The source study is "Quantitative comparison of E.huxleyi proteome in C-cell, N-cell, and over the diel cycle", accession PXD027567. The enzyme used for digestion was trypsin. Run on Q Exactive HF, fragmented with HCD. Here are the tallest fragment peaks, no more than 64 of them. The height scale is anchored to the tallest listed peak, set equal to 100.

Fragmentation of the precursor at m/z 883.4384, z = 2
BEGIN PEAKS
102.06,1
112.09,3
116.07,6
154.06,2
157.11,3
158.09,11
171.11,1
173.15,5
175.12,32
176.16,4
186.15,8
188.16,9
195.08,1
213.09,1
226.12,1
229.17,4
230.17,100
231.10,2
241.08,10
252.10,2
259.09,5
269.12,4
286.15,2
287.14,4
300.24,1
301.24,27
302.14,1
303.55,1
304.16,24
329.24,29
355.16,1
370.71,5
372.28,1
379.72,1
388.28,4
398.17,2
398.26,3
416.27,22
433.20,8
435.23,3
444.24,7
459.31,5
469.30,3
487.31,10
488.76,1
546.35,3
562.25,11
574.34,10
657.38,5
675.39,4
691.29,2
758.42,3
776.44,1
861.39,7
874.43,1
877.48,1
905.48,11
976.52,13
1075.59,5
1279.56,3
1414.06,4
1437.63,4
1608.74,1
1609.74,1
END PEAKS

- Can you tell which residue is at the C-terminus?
  R = arginine.

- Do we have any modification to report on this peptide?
  Yes, it is modified: a TMT 6/10/11-plex tag on the N-terminus.

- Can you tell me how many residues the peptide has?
  The peptide is 14 residues long.

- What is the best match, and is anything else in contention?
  {"[TMT6plex]-VSASTTEAVEEEER": "firm"}

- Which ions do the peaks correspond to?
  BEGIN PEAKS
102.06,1 imm E
112.09,3 imm R-NH3
116.07,6 none
154.06,2 none
157.11,3 y_1-H2O
158.09,11 y_1-NH3
171.11,1 int(AV)
173.15,5 none
175.12,32 y_1
176.16,4 none
186.15,8 none
188.16,9 none
195.08,1 none
213.09,1 int(TE-H2O)
226.12,1 none
229.17,4 none
230.17,100 whole tag
231.10,2 int(TE)
241.08,10 int(EE-H2O)
252.10,2 none
259.09,5 int(EE)
269.12,4 none
286.15,2 y_2-H2O
287.14,4 y_2-NH3
300.24,1 none
301.24,27 a_1
302.14,1 int(TEA)
303.55,1 none
304.16,24 y_2
329.24,29 b_1
355.16,1 none
370.71,5 none
372.28,1 none
379.72,1 none
388.28,4 a_2
398.17,2 none
398.26,3 b_2-H2O
416.27,22 b_2
433.20,8 y_3
435.23,3 none
444.24,7 none
459.31,5 a_3
469.30,3 b_3-H2O
487.31,10 b_3
488.76,1 none
546.35,3 a_4
562.25,11 y_4
574.34,10 b_4
657.38,5 b_5-H2O
675.39,4 b_5
691.29,2 y_5
758.42,3 b_6-H2O
776.44,1 b_6
861.39,7 y_7
874.43,1 p-H2O++
877.48,1 a_7
905.48,11 b_7
976.52,13 b_8
1075.59,5 b_9
1279.56,3 y_11
1414.06,4 none
1437.63,4 y_13
1608.74,1 none
1609.74,1 none
END PEAKS

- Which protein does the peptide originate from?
  Rubredoxin-like domain-containing protein (EHUX00137_LOCUS6087, A0A7S3RQJ1), residues 53 to 66.

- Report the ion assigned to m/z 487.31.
  m/z 487.31: b_3, the first 3 residues (VSA), charge 1+.